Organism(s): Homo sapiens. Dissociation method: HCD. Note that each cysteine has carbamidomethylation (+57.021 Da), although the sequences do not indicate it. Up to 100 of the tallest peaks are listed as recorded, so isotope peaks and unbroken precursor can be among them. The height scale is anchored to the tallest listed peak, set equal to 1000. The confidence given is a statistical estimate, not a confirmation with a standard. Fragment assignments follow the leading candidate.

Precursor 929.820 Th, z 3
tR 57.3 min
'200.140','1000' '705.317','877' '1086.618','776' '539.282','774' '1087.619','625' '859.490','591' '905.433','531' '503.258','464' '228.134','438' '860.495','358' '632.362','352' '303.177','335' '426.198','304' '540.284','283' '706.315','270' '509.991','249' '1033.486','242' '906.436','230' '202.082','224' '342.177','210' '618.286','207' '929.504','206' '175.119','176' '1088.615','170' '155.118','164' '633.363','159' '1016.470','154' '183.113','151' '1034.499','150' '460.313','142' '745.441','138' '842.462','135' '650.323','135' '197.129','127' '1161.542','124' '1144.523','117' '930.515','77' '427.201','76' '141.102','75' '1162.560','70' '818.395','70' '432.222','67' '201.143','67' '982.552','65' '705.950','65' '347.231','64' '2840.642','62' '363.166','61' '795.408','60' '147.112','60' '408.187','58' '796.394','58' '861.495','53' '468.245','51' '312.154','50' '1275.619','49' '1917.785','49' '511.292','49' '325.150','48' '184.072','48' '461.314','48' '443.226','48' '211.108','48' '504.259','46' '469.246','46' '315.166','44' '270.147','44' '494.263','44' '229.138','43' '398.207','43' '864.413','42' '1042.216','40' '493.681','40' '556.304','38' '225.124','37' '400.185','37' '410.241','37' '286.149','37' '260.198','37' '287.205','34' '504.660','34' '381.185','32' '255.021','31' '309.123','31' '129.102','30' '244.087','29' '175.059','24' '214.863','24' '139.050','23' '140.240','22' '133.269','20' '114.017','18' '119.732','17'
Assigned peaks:
y1 175.119
y2 303.177
y3 432.222
y4 503.258
y5 618.286
y6 705.317
y7 818.395
y8 905.433
y9 1033.486
y10 1161.542
y2-NH3 286.149
y9-NH3 1016.470
y10-NH3 1144.523
b7-H2O 796.394
int(ISN) 315.166
int(QISN) 443.226
y4 isotope 504.259
y6 isotope 706.315
y8 isotope 906.436
Candidate: RSEIDNVKKQISNLQQSISDAEQR selected as M+1, 90%
Mods: none; Calculated monoisotopic mass: 2785.4318 Da; Bonds covered: 10 of 23; Species: Homo sapiens; Residues whose order the peaks leave open: R1-L14